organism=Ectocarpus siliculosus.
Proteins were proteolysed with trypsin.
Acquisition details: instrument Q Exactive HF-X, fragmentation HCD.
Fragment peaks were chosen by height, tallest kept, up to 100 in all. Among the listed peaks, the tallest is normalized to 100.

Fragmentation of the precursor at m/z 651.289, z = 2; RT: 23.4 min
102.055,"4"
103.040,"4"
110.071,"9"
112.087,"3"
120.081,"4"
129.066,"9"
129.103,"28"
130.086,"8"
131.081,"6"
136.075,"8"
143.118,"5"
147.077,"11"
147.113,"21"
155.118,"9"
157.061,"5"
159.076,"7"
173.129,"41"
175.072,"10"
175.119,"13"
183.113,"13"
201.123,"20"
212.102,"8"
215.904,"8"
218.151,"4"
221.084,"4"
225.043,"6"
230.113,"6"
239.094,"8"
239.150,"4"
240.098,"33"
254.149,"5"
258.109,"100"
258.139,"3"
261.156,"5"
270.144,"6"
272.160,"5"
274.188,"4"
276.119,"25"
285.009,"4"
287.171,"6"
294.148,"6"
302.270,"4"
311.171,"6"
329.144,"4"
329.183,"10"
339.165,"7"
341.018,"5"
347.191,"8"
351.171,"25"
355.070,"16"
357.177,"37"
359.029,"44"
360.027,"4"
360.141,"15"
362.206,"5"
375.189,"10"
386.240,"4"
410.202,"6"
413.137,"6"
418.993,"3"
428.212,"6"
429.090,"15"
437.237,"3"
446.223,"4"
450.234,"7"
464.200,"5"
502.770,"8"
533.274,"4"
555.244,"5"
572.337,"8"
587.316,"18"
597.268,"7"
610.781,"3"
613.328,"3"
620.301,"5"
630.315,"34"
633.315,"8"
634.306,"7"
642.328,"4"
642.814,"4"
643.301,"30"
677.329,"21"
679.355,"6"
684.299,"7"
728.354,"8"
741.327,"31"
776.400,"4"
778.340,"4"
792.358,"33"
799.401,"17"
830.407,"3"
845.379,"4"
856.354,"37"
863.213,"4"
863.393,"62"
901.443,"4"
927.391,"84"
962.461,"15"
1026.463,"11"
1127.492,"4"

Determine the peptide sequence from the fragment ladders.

Precursor at m/z 651.289 and 2+, hence neutral mass 1300.563 Da.

Beginning at water plus a proton (19.018), read the y ions from the C-terminus:
y1 147.113: +128.095 = K
y2 294.148: +147.035 = M(+15.99)
y3 351.171: +57.023 = G
y4 450.234: +99.063 = V
y5 597.268: +147.034 = M(+15.99)
y6 684.299: +87.031 = S
y7 741.327: +57.028 = G
y8 856.354: +115.027 = D
y9 927.391: +71.037 = A
y10 1026.463: +99.072 = V
y11 1127.492: +101.029 = T
MH+ exceeds the last y ion by 174.08, corresponding to maybe S + S

Stepping through the b ions from the N-terminus, beginning from a proton (1.007):
b2 175.072: +174.065 = maybe S + S
b3 276.119: +101.047 = T
b4 375.189: +99.070 = V
b5 446.223: +71.034 = A

These steps get as far as <174.065>TVADGSM[Oxidation]VGM[Oxidation]K, leaving the gaps open.

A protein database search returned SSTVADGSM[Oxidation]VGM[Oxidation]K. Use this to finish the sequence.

SS accounts for the 174.065 gap (calc. 174.064).
Its calculated mass is 1300.564 Da, and the precursor gives 1300.563.

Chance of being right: 99%
Annotated peaks: 129.103 -> y1-H2O; 130.086 -> y1-NH3; 147.077 -> a2; 147.113 -> y1; 157.061 -> b2-H2O; 175.072 -> b2; 254.149 -> int TVA-H2O; 258.109 -> b3-H2O; 272.160 -> int TVA; 276.119 -> b3; 287.171 -> y3-CH4SO; 294.148 -> y2; 347.191 -> a4; 351.171 -> y3; 357.177 -> b4-H2O; 375.189 -> b4; 386.240 -> y4-CH4SO; 428.212 -> b5-H2O; 446.223 -> b5; 450.234 -> y4; 464.200 -> y9 2+; 533.274 -> y5-CH4SO; 555.244 -> y11-H2O 2+; 597.268 -> y5; 677.329 -> y7-CH4SO; 684.299 -> y6; 741.327 -> y7; 792.358 -> y8-CH4SO; 856.354 -> y8; 863.393 -> y9-CH4SO; 927.391 -> y9; 962.461 -> y10-CH4SO; 1026.463 -> y10; 1127.492 -> y11